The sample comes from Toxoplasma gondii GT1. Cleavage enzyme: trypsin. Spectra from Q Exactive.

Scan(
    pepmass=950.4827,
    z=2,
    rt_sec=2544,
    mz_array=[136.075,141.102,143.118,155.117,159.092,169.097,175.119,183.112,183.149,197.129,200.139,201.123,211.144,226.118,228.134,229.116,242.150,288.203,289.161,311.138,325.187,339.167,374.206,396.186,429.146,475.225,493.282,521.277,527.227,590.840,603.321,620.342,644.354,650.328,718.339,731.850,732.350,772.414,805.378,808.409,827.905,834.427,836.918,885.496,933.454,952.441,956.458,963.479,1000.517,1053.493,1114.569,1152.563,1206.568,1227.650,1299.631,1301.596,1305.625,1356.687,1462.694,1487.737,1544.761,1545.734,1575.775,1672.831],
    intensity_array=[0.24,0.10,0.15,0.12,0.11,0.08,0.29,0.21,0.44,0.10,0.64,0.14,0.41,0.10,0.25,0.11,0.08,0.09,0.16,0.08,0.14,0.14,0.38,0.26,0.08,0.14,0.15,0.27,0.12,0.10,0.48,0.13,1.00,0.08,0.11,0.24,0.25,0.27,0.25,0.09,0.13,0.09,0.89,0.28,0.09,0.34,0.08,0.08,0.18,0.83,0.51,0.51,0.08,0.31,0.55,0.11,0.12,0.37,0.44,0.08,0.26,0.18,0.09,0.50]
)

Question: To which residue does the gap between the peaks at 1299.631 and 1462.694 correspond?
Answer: Measured gap 163.063 versus residue mass 163.063: a match to tyrosine (Y).

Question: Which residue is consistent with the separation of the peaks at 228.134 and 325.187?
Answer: The gap comes to 97.053. The residue that fits is proline (P), residue mass 97.053.

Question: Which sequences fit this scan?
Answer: NIPIYFVTFSDKGENR
Confidence: 0.99

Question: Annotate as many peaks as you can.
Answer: y14++ at 836.918; y9 at 1053.493; a2 at 200.139; y11 at 1299.631; y10 at 1152.563; y14 at 1672.831; y5 at 603.321; y12 at 1462.694; IP-CO internal at 183.149; IP internal at 211.144; PIY internal at 374.206; y8 at 952.441; y1 at 175.119; PIYF internal at 521.277; y7 at 805.378; b2 at 228.134; y12++ 13C at 732.350; y12++ at 731.850; Imm-Y at 136.075; VT-H2O internal at 183.112; y2 at 289.161; b3 at 325.187; VT internal at 201.123; y4 at 475.225; PIYFV internal at 620.342; y14-H2O++ at 827.905; y13 at 1575.775; YF internal at 311.138

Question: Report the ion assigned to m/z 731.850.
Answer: The peak at m/z 731.850 belongs to y12++, i.e. the last 12 residues (YFVTFSDKGENR), charge 2+.